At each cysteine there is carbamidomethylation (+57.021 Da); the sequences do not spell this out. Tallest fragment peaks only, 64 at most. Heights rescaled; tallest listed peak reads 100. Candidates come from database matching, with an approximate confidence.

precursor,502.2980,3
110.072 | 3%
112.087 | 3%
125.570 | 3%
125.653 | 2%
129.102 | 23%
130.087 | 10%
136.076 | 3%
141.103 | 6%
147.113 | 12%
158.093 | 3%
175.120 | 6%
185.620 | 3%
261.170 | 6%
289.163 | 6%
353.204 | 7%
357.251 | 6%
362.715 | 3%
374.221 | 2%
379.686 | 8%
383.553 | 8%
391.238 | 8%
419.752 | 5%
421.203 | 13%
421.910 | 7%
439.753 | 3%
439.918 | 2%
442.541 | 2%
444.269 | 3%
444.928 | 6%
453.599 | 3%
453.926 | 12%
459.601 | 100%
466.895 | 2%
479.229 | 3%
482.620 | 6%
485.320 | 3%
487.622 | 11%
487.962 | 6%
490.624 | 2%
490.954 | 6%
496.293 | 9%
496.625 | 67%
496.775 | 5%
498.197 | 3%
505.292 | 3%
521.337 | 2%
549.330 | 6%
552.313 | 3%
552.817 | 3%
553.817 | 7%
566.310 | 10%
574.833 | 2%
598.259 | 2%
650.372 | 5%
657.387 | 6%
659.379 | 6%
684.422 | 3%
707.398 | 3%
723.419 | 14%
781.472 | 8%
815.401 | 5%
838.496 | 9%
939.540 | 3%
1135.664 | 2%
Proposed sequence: RGRPVTGPGNRPLK
Certainty: 99%
PTMs: none | Chemical formula: C64H113N25O17 | Calculated monoisotopic mass: 1503.8746 Da | Mass error: -1.6 ppm | Bonds covered: 9 of 13 | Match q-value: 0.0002 | Protein's organism: Clostridioides difficile | Precursor neutral mass: 1503.872 Da
Labelled peaks:
ion	m/z
y1	147.113
y3	357.251
y6	684.422
y7	781.472
y7²⁺	391.238
y8	838.496
y8²⁺	419.752
y9	939.540
y11	1135.664
b3²⁺	185.620
b7²⁺	362.715
b9²⁺	439.753
b10²⁺	496.775
b11²⁺	574.833
y1-H2O	129.102
y1-NH3	130.087
b3-NH3	353.204
b5-NH3	549.330
b6-NH3	650.372
b7-NH3	707.398
b11-NH3²⁺	566.310
precursor-H2O³⁺	496.293
precursor-NH3³⁺	496.625
Imm-R-NH3	112.087

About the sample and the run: organism=Clostridioides difficile 630. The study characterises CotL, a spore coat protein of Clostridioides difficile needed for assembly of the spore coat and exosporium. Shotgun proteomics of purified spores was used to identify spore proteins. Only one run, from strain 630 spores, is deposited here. The sample: strain: 630; material: spores; extract: total spore proteins, urea 8 M. Protein digestion was performed with trypsin. How were the spectra acquired? On Q Exactive HF, using HCD.